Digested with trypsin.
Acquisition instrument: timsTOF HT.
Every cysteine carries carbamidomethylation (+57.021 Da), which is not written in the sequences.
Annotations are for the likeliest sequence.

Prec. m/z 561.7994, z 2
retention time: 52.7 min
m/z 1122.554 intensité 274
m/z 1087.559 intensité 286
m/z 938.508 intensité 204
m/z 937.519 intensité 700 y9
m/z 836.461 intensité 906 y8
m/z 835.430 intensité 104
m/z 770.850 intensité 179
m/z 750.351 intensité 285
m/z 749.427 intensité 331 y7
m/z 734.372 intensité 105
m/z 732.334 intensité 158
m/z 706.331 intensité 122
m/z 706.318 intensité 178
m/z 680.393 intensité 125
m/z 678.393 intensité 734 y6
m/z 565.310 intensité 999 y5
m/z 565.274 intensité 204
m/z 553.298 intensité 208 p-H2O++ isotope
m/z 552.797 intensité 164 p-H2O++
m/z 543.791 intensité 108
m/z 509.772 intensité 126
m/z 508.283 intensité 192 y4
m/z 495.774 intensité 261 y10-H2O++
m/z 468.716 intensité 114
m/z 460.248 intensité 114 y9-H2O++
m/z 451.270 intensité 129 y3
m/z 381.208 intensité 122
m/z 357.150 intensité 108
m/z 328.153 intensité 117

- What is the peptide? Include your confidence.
  - NATSALGGYIR 0.99

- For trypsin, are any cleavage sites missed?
  The peptide contains none.

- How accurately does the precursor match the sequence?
  We calculate m/z 561.7987, so the error is +1.2 ppm.

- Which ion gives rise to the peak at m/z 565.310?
  m/z: 565.310 | Ion: y5 | Description: the last 5 residues (GGYIR), charge 1+